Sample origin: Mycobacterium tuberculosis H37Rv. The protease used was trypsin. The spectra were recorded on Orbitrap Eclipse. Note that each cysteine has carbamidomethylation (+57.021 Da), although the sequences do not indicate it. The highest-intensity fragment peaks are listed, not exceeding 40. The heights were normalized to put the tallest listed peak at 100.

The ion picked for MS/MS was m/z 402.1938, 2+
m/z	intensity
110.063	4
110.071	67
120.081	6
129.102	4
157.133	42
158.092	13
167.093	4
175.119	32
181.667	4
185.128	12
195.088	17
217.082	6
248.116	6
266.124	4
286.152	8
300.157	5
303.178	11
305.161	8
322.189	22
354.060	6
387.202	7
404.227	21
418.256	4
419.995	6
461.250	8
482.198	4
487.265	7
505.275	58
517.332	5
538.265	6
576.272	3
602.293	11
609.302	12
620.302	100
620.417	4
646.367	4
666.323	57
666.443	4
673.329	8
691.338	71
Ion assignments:
175.119 y1 +R
322.189 y2 +F
538.265 y4 +SE
609.302 y5 +A
666.323 y6 +G
195.088 b2 +HG
266.124 b3 +A
482.198 b5 +SE
158.092 y1-NH3
305.161 y2-NH3
248.116 b3-H2O
167.093 a2
110.071 imm(H)
120.081 imm(F)
Sequences that fit:
1. HGASEFR | 99%
Modified residues: none; Chemical formula: C34H50N12O11; Monoisotopic mass: 802.3722 Da; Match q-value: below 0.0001; Protein's organism: Mycobacterium tuberculosis